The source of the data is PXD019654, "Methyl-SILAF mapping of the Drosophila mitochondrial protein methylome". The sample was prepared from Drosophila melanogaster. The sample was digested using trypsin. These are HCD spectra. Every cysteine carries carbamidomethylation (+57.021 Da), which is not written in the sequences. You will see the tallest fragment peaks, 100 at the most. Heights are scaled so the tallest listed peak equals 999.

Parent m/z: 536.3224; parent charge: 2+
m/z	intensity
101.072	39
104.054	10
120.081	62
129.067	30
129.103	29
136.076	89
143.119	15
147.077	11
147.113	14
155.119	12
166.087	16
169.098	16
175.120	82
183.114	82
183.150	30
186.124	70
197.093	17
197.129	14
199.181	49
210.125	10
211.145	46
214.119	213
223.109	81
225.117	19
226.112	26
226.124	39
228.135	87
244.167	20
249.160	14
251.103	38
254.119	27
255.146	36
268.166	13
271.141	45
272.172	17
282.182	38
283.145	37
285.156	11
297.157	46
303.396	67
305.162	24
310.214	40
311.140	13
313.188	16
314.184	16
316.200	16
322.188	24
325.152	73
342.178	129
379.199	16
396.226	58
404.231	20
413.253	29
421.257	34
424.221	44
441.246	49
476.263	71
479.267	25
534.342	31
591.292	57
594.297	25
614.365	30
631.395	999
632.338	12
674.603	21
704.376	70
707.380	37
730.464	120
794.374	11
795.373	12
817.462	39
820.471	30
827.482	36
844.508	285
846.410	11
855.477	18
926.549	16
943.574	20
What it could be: {"GAVNVPIVFR": "99%"}
Mods: none; Elemental formula: C50H82N14O12; Mass error: +6.1 ppm; Share of listed intensity explained: 65%; Backbone bonds with an ion: 8 of 9; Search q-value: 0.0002; Protein: Pyruvate dehydrogenase E1 component subunit beta, mitochondrial (Pdhb, Q7K5K3); Position in protein: 132-141; Species: Drosophila melanogaster
Matched peaks: 101.072 a2 | 120.081 imm F | 129.067 b2 | 175.120 y1 | 183.150 internal-PI-CO | 186.124 internal-VN-CO | 197.129 internal-VP | 210.125 b3-H2O | 211.145 internal-PI | 214.119 internal-VN | 228.135 b3 | 285.156 internal-AVN | 305.162 y2-NH3 | 310.214 internal-VPI | 313.188 internal-VNV | 314.184 a4 | 316.200 y5^2+ | 322.188 y2 | 325.152 b4-NH3 | 342.178 b4 | 404.231 y3-NH3 | 413.253 a5 | 421.257 y3 | 424.221 b5-NH3 | 441.246 b5 | 534.342 y4 | 614.365 y5-NH3 | 631.395 y5 | 730.464 y6 | 827.482 y7-NH3 | 844.508 y7 | 926.549 y8-NH3 | 943.574 y8